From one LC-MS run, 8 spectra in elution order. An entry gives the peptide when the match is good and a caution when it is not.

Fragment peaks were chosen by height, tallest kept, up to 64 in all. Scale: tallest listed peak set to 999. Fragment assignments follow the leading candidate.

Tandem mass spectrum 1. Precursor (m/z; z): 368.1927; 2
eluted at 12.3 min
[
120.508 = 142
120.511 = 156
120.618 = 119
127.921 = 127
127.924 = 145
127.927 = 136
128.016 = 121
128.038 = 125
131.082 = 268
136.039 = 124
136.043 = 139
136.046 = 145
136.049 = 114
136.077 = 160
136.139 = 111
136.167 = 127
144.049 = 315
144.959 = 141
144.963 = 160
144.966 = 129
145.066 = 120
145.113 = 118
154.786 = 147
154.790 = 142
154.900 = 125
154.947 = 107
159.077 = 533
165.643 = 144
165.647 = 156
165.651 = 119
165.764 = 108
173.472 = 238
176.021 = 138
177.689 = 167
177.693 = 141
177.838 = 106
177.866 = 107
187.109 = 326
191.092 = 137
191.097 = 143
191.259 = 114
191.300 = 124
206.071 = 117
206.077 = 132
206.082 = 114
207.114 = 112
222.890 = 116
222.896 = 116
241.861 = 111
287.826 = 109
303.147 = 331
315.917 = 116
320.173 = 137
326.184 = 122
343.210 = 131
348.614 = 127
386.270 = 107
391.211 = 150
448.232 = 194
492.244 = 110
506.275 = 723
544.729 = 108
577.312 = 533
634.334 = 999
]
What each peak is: 187.11 (y2 +PA) | 343.21 (y3 +R) | 506.28 (y4 +Y) | 577.31 (y5 +A) | 634.33 (y6 +G) | 159.08 (b2 +TG) | 326.18 (y3-17) | 131.08 (a2) | 391.21 (int(AYR)) | 448.23 (int(GAYR)) | 136.08 (imm(Y))
Suggested sequence: TGAYRPA (confidence 98%)
Chemical formula: C32H50N10O10; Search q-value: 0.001; Species: Kuenenia stuttgartiensis; Order taken from the database: P6-A7

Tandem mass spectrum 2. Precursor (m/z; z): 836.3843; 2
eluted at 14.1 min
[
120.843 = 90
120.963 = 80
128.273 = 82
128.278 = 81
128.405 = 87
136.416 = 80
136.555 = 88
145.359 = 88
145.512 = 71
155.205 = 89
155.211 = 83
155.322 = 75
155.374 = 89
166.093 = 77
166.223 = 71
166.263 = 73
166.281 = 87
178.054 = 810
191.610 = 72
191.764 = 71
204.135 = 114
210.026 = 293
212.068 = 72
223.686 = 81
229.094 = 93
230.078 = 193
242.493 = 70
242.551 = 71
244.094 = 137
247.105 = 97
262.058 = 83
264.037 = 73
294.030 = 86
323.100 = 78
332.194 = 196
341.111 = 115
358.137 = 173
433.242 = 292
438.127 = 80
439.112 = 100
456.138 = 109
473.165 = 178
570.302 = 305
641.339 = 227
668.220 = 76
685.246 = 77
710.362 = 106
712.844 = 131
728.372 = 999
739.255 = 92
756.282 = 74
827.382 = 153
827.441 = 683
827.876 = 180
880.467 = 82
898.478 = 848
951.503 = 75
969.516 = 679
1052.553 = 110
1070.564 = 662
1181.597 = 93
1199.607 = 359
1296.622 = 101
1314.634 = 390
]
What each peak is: 204.14 (y2 +GK) | 332.19 (y4 +GA) | 433.24 (y5 +T) | 570.30 (y6 +H) | 641.34 (y7 +A) | 728.37 (y8 +S) | 827.44 (y9 +V) | 898.48 (y10 +A) | 969.52 (y11 +A) | 1070.56 (y12 +T) | 1199.61 (y13 +E) | 1314.63 (y14 +D) | 230.08 (b2 +N[Deamidated]N) | 358.14 (b3 +Q) | 473.17 (b4 +D) | 710.36 (y8-18) | 880.47 (y10-18) | 951.50 (y11-18) | 1052.55 (y12-18) | 1181.60 (y13-18) | 1296.62 (y14-18) | 712.84 (y15-18(2+)) | 212.07 (b2-18) | 341.11 (b3-17) | 456.14 (b4-17) | 685.25 (b6-18) | 756.28 (b7-18) | 827.38 (prec-18(2+)) | 827.88 (prec-17(2+)) | 244.09 (int(QD))
Suggested sequence: N[Deamidated]NQDETAAVSAHTGAGK (confidence 55%) / NN[Deamidated]QDETAAVSAHTGAGK (confidence 40%)
Positional isomers that this scan does not fully resolve.

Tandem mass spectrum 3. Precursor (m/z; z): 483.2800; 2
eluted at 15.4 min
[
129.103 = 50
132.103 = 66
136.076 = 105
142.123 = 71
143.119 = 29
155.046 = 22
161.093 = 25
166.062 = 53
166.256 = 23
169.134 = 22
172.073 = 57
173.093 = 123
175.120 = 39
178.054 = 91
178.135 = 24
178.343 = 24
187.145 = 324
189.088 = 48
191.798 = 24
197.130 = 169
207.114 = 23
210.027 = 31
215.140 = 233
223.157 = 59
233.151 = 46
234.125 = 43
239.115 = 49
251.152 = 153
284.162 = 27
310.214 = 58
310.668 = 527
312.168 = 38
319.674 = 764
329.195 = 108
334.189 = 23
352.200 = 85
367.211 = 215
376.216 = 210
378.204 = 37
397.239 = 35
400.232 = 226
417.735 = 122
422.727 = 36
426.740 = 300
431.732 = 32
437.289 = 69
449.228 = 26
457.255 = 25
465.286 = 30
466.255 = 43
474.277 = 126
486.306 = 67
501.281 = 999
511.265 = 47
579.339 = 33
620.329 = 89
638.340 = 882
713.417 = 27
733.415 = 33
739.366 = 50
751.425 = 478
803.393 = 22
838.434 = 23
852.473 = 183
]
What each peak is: 173.09 (y2 +PG) | 329.20 (y3 +R) | 400.23 (y4 +A) | 501.28 (y5 +T) | 638.34 (y6 +H) | 319.67 (y6(2+)) | 751.43 (y7 +L) | 376.22 (y7(2+)) | 852.47 (y8 +T) | 426.74 (y8(2+)) | 215.14 (b2 +IT) | 465.29 (b4 +LH) | 397.24 (b7(2+) +TAR) | 312.17 (y3-17) | 620.33 (y6-18) | 310.67 (y6-18(2+)) | 733.42 (y7-18) | 367.21 (y7-18(2+)) | 417.74 (y8-18(2+)) | 197.13 (b2-18) | 310.21 (b3-18) | 187.15 (a2) | 437.29 (a4) | 474.28 (prec-18(2+)) | 223.16 (int(LH-28)) | 239.12 (int(HT)) | 251.15 (int(LH)) | 334.19 (int(TLH-18)) | 352.20 (int(TLH)) | 466.26 (int(HTAR))
Suggested sequence: ITLHTARPG (confidence 99%)
Chemical formula: C42H72N14O12; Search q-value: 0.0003; Species: Kuenenia stuttgartiensis; Order taken from the database: P8-G9

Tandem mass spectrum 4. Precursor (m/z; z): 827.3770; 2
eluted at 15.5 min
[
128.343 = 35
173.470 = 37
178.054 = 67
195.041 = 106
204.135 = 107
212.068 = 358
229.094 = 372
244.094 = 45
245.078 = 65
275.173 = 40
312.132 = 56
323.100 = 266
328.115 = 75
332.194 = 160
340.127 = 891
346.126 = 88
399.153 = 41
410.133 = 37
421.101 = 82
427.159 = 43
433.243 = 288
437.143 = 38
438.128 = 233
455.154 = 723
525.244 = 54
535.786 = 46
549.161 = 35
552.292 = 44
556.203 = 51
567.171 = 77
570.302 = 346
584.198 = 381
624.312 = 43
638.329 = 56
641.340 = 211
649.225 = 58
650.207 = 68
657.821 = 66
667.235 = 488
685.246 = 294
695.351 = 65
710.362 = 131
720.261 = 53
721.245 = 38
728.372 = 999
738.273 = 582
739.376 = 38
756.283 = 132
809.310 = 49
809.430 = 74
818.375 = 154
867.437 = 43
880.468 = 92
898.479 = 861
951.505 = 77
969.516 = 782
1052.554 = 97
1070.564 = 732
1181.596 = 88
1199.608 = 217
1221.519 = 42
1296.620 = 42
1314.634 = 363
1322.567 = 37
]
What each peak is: 204.14 (y2 +GK) | 275.17 (y3 +A) | 332.19 (y4 +G) | 433.24 (y5 +T) | 570.30 (y6 +H) | 641.34 (y7 +A) | 728.37 (y8 +S) | 898.48 (y10 +AV) | 969.52 (y11 +A) | 1070.56 (y12 +T) | 535.79 (y12(2+)) | 1199.61 (y13 +E) | 1314.63 (y14 +D) | 657.82 (y14(2+)) | 229.09 (b2 +NN) | 340.13 (b3 +Q[Ammonia-loss]) | 455.15 (b4 +D) | 584.20 (b5 +E) | 685.25 (b6 +T) | 756.28 (b7 +A) | 1221.52 (b12) | 1322.57 (b13 +T) | 552.29 (y6-18) | 624.31 (y7-17) | 710.36 (y8-18) | 809.43 (y9-18) | 880.47 (y10-18) | 951.51 (y11-18) | 1052.55 (y12-18) | 1181.60 (y13-18) | 1296.62 (y14-18) | 212.07 (b2-17) | 323.10 (b3-17) | 437.14 (b4-18) | 438.13 (b4-17) | 567.17 (b5-17) | 667.24 (b6-18) | 738.27 (b7-18) | 809.31 (b8-18) | 312.13 (a3) | 427.16 (a4) | 556.20 (a5) | 818.38 (prec-18(2+)) | 245.08 (int(DE)) | 328.12 (int(DET-18)) | 346.13 (int(DET))
Suggested sequence: NNQ[Ammonia-loss]DETAAVSAHTGAGK (confidence 30%) / N[Ammonia-loss]NQDETAAVSAHTGAGK (confidence 25%) / NN[Ammonia-loss]QDETAAVSAHTGAGK (confidence 25%)
Positional isomers that this scan does not fully resolve.

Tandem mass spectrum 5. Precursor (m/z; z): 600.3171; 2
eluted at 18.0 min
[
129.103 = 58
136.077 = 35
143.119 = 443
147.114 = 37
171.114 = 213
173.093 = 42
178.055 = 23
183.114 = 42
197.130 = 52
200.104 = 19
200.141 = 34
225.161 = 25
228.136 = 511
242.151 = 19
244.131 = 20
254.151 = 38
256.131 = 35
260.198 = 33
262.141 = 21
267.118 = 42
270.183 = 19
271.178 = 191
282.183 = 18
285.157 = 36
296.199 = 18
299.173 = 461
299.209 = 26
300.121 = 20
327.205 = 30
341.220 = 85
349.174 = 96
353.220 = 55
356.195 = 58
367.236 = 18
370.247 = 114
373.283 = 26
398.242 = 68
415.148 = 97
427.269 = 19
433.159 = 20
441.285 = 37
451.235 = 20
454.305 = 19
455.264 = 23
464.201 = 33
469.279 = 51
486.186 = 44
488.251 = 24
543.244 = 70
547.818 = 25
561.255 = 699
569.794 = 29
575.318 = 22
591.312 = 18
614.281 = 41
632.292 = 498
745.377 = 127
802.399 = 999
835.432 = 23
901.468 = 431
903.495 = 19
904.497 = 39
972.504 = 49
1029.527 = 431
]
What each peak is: 147.11 (y1 +K) | 262.14 (y2 +D) | 349.17 (y3 +S) | 464.20 (y4 +D) | 561.26 (y5 +P) | 632.29 (y6 +A) | 745.38 (y7 +I) | 802.40 (y8 +G) | 901.47 (y9 +V) | 451.24 (y9(2+)) | 972.50 (y10 +A) | 1029.53 (y11 +G) | 171.11 (b2 +AV) | 228.14 (b3 +G) | 299.17 (b4 +A) | 398.24 (b5 +V) | 455.26 (b6 +G) | 129.10 (y1-18) | 244.13 (y2-18) | 543.24 (y5-18) | 614.28 (y6-18) | 143.12 (a2) | 200.14 (a3) | 271.18 (a4) | 370.25 (a5) | 427.27 (a6) | 591.31 (prec-18(2+)) | 242.15 (int(GIA)) | 270.18 (int(VGI)) | 282.18 (int(IAP)) | 285.16 (int(GAVG)) | 300.12 (int(PDS)) | 327.21 (int(VGAV)) | 341.22 (int(AVGI)) | 415.15 (int(PDSD))
Suggested sequence: AVGAVGIAPDSDK (confidence 99%)
Chemical formula: C51H86N14O19; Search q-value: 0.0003; Species: Kuenenia stuttgartiensis; Order taken from the database: A1-V2

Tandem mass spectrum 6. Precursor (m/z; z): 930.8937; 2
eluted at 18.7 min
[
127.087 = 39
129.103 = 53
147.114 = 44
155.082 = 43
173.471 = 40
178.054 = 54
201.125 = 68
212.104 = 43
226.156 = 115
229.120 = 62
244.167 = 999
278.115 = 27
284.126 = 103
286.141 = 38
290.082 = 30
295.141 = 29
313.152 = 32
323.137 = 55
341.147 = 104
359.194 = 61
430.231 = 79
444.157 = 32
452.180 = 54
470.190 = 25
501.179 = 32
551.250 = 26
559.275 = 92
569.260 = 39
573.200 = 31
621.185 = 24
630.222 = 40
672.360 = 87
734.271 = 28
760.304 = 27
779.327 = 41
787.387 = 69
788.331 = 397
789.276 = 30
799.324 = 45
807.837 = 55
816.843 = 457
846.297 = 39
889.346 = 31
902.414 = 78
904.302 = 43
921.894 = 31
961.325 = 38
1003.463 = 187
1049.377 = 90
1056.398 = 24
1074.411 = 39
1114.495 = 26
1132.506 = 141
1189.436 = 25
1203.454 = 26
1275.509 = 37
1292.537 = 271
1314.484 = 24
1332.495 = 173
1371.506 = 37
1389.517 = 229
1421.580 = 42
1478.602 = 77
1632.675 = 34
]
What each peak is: 147.11 (y1 +K) | 244.17 (y2 +P) | 359.19 (y3 +D) | 430.23 (y4 +A) | 559.28 (y5 +E) | 672.36 (y6 +I) | 787.39 (y7 +D) | 902.41 (y8 +D) | 1003.46 (y9 +T) | 1132.51 (y10 +E) | 1292.54 (y11 +C[Carbamidomethyl]) | 1421.58 (y12 +E) | 1478.60 (y13 +G) | 788.33 (y14(2+) +P) | 1632.68 (y15 +G) | 816.84 (y15(2+)) | 229.12 (b2 +VE) | 286.14 (b3 +G) | 569.26 (b6 +PGE) | 1074.41 (b10) | 1189.44 (b11 +D) | 129.10 (y1-18) | 226.16 (y2-18) | 1114.50 (y10-18) | 1275.51 (y11-17) | 779.33 (y14-18(2+)) | 807.84 (y15-18(2+)) | 551.25 (b6-18) | 1056.40 (b10-18) | 201.13 (a2) | 921.89 (prec-18(2+)) | 127.09 (int(GP-28)) | 155.08 (int(GP)) | 212.10 (int(GPG)) | 284.13 (int(EGP)) | 290.08 (int(EC[Carbamidomethyl])) | 341.15 (int(EGPG)) | 444.16 (int(PGEC[Carbamidomethyl])) | 573.20 (int(PGEC[Carbamidomethyl]E))
Suggested sequence: VEGPGEC[Carbamidomethyl]ETDDIEADPK (confidence 99%)
Chemical formula: C75H117N19O34S; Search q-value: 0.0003; Order taken from the database: V1-E2

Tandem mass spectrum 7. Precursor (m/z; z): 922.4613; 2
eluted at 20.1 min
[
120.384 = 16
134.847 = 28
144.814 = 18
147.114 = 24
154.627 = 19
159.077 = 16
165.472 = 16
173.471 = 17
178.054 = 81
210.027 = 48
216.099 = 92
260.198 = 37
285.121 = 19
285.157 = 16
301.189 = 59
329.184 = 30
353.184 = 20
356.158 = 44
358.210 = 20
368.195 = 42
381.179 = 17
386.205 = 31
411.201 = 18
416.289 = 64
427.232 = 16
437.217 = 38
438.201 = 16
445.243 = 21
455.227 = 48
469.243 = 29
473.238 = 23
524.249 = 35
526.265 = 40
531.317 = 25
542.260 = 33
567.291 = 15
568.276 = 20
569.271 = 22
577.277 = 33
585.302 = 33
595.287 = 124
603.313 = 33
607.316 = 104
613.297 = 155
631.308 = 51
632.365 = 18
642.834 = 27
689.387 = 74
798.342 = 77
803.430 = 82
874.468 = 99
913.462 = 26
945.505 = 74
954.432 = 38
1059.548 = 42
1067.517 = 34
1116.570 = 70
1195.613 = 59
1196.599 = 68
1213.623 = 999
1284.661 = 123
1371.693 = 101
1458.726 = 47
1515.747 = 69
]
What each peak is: 147.11 (y1 +K) | 260.20 (y2 +L) | 416.29 (y4 +GV) | 531.32 (y5 +D) | 632.37 (y6 +T) | 689.39 (y7 +G) | 803.43 (y8 +N) | 874.47 (y9 +A) | 945.51 (y10 +A) | 1059.55 (y11 +N) | 1116.57 (y12 +G) | 1213.62 (y13 +P) | 607.32 (y13(2+)) | 1284.66 (y14 +A) | 642.83 (y14(2+)) | 1371.69 (y15 +S) | 1458.73 (y16 +S) | 1515.75 (y17 +G) | 159.08 (b2 +TG) | 216.10 (b3 +G) | 329.18 (b4 +L) | 386.21 (b5 +G) | 473.24 (b6 +S) | 631.31 (b8 +SA) | 1195.61 (y13-18) | 1196.60 (y13-17) | 368.20 (b5-18) | 455.23 (b6-18) | 542.26 (b7-18) | 613.30 (b8-18) | 301.19 (a4) | 358.21 (a5) | 445.24 (a6) | 603.31 (a8) | 913.46 (prec-18(2+)) | 285.16 (int(GGLG)) | 411.20 (int(PGNAA))
Suggested sequence: TGGLGSSAPGNAANGTDGVLK (confidence 99%)
Chemical formula: C75H126N24O30; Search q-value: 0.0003; Species: Kuenenia stuttgartiensis; Order taken from the database: T1-G2, G18-V19

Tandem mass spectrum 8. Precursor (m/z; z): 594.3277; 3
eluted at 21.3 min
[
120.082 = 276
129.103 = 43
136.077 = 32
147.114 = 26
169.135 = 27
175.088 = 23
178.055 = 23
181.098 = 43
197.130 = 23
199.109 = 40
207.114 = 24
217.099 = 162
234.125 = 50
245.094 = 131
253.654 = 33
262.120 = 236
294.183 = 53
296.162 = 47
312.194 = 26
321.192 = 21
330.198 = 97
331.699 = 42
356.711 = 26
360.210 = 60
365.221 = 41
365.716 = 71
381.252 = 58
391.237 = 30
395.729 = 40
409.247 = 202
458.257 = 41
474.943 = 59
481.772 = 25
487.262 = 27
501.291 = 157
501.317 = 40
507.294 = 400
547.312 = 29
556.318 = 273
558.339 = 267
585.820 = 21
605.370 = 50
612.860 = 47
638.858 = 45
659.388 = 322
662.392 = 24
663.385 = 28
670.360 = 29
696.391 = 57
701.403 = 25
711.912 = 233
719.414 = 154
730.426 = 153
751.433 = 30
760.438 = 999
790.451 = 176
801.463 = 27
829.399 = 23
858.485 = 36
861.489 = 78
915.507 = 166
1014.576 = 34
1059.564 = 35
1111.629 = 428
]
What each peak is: 147.11 (y1 +K) | 501.32 (y4 +TRP) | 558.34 (y5 +G) | 659.39 (y6 +T) | 330.20 (y6(2+)) | 730.43 (y7 +A) | 365.72 (y7(2+)) | 801.46 (y8 +A) | 858.49 (y9 +G) | 915.51 (y10 +G) | 458.26 (y10(2+)) | 1014.58 (y11 +V) | 1111.63 (y12 +P) | 556.32 (y12(2+)) | 612.86 (y13(2+) +I) | 663.39 (y14(2+) +T) | 711.91 (y15(2+) +P) | 474.94 (y15(3+)) | 760.44 (y16(2+) +P) | 507.29 (y16(3+)) | 262.12 (b2 +FN) | 670.36 (b6) | 129.10 (y1-18) | 321.19 (y6-18(2+)) | 356.71 (y7-18(2+)) | 547.31 (y12-18(2+)) | 751.43 (y16-18(2+)) | 245.09 (b2-17) | 234.13 (a2) | 169.14 (int(PV-28)) | 181.10 (int(PT-18)) | 197.13 (int(PV)) | 199.11 (int(PT)) | 294.18 (int(PTI-18)) | 296.16 (int(PPT)) | 312.19 (int(PTI)) | 409.25 (int(PPTI)) | 605.37 (int(PPTIPV)) | 120.08 (imm(F))
Suggested sequence: FNPPTIPVGGAATGTRPK (confidence 99%)
Chemical formula: C80H129N23O23; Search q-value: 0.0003; Order taken from the database: F1-N2, T15-P17

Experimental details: The sample originates from Candidatus Kuenenia stuttgartensis. Cell extract of the anammox bacterium Kuenenia stuttgartiensis strain CSTR1 was separated by size exclusion chromatography into 0.5 mL fractions. Each fraction and the crude extract were analysed by shotgun proteomics to map protein elution profiles. The proteins were cleaved with trypsin. How were the spectra acquired? On Orbitrap Fusion, using HCD.